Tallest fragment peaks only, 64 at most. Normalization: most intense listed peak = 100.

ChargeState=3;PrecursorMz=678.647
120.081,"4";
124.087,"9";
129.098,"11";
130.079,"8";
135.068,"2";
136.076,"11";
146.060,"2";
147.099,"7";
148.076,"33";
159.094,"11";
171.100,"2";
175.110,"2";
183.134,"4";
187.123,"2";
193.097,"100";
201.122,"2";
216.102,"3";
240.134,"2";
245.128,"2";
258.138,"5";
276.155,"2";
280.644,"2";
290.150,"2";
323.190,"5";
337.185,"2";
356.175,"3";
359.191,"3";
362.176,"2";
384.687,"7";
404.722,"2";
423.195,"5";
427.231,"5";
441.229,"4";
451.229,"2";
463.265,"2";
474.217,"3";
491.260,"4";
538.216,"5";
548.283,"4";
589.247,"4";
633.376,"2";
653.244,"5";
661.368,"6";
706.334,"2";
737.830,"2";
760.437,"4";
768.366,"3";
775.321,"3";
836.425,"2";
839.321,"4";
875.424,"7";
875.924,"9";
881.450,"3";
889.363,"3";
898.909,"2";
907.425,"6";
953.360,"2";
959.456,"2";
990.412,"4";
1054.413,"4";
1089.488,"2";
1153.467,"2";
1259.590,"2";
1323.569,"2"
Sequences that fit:
- (+57.02)-YPIEHGIITNWDDM(+15.99)EK: 75%
Assigned peaks:
120.081,"4" none;
124.087,"9" none;
129.098,"11" none;
130.079,"8" none;
135.068,"2" none;
136.076,"11" imm Y;
146.060,"2" none;
147.099,"7" none;
148.076,"33" none;
159.094,"11" imm W;
171.100,"2" none;
175.110,"2" none;
183.134,"4" none;
187.123,"2" none;
193.097,"100" a1;
201.122,"2" none;
216.102,"3" none;
240.134,"2" none;
245.128,"2" none;
258.138,"5" none;
276.155,"2" y2;
280.644,"2" none;
290.150,"2" a2;
323.190,"5" none;
337.185,"2" none;
356.175,"3" none;
359.191,"3" y3-CH4SO;
362.176,"2" none;
384.687,"7" none;
404.722,"2" none;
423.195,"5" y3;
427.231,"5" none;
441.229,"4" none;
451.229,"2" none;
463.265,"2" none;
474.217,"3" y4-CH4SO;
491.260,"4" none;
538.216,"5" y4;
548.283,"4" none;
589.247,"4" y5-CH4SO;
633.376,"2" none;
653.244,"5" y5;
661.368,"6" none;
706.334,"2" none;
737.830,"2" y12^2;
760.437,"4" none;
768.366,"3" none;
775.321,"3" y6-CH4SO;
836.425,"2" none;
839.321,"4" y6;
875.424,"7" y15-CH4SO^2;
875.924,"9" y15-CH4SO^2 isotope;
881.450,"3" none;
889.363,"3" y7-CH4SO;
898.909,"2" y15-NH3^2;
907.425,"6" y15^2;
953.360,"2" y7;
959.456,"2" none;
990.412,"4" y8-CH4SO;
1054.413,"4" y8;
1089.488,"2" none;
1153.467,"2" none;
1259.590,"2" none;
1323.569,"2" none

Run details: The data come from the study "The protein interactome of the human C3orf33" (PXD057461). Taxonomy: Homo sapiens. Sample conditions: strain: U2OS; material: cells; genotype: stable expression of 3xFlag-tagged C3orf33; treatment: anti-Flag affinity purification; medium: DMEM high glucose with 10% FBS; extract: anti-Flag bead eluate (3xFlag peptide competition). The peptides come from proteins digested with trypsin. Instrument = Q Exactive.